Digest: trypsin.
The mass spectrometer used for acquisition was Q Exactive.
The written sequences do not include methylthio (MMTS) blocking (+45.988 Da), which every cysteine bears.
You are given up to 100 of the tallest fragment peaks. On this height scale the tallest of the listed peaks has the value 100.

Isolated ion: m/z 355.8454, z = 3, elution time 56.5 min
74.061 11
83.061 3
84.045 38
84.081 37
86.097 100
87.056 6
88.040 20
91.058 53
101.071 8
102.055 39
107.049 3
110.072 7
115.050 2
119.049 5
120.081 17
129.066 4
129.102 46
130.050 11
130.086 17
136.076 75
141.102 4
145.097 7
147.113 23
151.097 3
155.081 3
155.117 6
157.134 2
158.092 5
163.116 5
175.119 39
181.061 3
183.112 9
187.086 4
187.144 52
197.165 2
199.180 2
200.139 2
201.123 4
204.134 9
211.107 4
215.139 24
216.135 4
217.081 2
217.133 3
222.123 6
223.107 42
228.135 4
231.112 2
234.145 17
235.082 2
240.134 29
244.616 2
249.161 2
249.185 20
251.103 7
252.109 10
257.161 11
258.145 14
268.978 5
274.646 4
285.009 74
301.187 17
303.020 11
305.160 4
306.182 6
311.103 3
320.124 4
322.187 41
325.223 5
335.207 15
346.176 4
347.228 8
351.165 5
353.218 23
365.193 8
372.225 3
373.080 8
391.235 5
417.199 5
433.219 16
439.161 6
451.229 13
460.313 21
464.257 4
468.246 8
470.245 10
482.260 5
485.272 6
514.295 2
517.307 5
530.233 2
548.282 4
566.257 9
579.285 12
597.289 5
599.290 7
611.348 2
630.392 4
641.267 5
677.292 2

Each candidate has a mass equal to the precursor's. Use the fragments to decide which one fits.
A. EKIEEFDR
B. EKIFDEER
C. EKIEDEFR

Option C. A count of matched b and y ions gives 3 for A, 2 for B and 5 for C.

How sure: confident
Annotated peaks: 84.05 is imm. E-H2O; 84.08 is imm. K-NH3; 86.10 is imm. L/I; 88.04 is imm. D; 102.06 is a1; 120.08 is imm. F; 158.09 is y1-NH3; 175.12 is y1; 240.13 is b2-H2O; 258.15 is b2; 305.16 is y2-NH3; 322.19 is y2; 353.22 is b3-H2O; 433.22 is y3-H2O; 451.23 is y3; 482.26 is b4-H2O; 566.26 is y4; 597.29 is b5-H2O; 677.29 is y5-H2O